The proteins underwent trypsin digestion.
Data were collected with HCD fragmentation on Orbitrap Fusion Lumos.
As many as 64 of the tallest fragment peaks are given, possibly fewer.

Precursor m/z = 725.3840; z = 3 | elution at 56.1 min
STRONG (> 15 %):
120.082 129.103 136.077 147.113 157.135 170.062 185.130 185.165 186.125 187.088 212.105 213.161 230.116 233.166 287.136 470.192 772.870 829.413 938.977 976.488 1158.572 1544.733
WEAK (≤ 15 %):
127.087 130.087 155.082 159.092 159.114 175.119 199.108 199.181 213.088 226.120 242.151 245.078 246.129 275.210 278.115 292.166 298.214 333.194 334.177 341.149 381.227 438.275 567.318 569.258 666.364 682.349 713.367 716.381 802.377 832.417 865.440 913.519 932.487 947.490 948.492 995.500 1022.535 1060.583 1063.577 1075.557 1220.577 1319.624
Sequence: ALIFGKPQDEVFFDEYKK
Chance of being right: 99%
Other possibilities: none found
PTMs: none | Chemical formula: C104H152N22O29 | Mass error: +9.5 ppm | Cleavages seen: 13 of 17 | Precursor neutral mass: 2173.130 Da | Residues whose order the peaks leave open: A1-L2, G5-K6, P7-Q8, D9-E10
Ion assignments: 147.113: y1 | 275.210: y2 | 438.275: y3 | 567.318: y4 | 682.349: y5 | 829.413: y6 | 976.488: y7 | 1075.557: y8 | 1319.624: y10 | 1544.733: y12 | 772.870: y12++ | 865.440: y14++ | 938.977: y15++ | 995.500: y16++ | 185.130: b2 | 298.214: b3 | 129.103: y1-H2O | 130.087: y1-NH3 | 157.135: a2 | 333.194: int(FGK) | 341.149: int(PQD) | 470.192: int(PQDE) | 569.258: int(PQDEV) | 120.082: Imm-F | 136.077: Imm-Y